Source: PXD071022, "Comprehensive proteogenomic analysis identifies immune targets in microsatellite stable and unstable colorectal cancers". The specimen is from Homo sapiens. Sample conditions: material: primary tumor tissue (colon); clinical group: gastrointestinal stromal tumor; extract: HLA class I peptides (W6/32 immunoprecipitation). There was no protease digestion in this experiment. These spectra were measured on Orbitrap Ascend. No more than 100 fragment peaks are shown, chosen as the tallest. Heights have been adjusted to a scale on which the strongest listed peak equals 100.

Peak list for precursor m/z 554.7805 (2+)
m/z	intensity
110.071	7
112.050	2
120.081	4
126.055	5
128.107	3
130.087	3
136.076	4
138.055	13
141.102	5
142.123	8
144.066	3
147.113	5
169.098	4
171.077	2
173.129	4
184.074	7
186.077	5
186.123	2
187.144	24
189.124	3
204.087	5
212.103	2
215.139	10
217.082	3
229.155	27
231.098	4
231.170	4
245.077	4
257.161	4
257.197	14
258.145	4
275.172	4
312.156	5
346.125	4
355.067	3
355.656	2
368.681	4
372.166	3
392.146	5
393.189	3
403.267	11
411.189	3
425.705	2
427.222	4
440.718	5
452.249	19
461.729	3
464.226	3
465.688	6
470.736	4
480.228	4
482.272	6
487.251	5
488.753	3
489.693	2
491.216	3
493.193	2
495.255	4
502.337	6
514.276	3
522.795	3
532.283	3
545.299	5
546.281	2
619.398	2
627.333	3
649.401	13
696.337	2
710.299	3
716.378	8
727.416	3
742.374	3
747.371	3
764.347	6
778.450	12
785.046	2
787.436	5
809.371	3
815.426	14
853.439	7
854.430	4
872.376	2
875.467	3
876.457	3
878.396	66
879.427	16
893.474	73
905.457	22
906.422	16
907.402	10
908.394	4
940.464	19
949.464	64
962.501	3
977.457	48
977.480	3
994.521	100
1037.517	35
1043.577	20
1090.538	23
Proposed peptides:
- APSHAYHGGVL, 0.99
Chemical formula: C50H73N15O14
Share of listed intensity explained: 32%
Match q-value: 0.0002
Protein's organism: Homo sapiens
Neutral mass: 1107.546 Da
Fragment assignments: 231.170 y2, 482.272 y5, 716.378 y7, 853.439 y8, 427.222 y8++, 940.464 y9, 470.736 y9++, 1037.517 y10, 169.098 b2, 393.189 b4, 464.226 b5, 764.347 b7, 411.189 b8++, 878.396 b9, 977.457 b10, 461.729 y9-H2O++, 480.228 b10-H2O++, 141.102 a2, 949.464 a10, 372.166 internal-HAY, 110.071 imm(H), 136.076 imm(Y)
Probable second peptide in the scan: ITDEFVKQK/2 at m/z 554.31, with 147.113 y1, 215.139 b2, 275.172 y2, 403.267 y3, 502.337 y4, 649.401 y5, 778.450 y6, 893.474 y7, 994.521 y8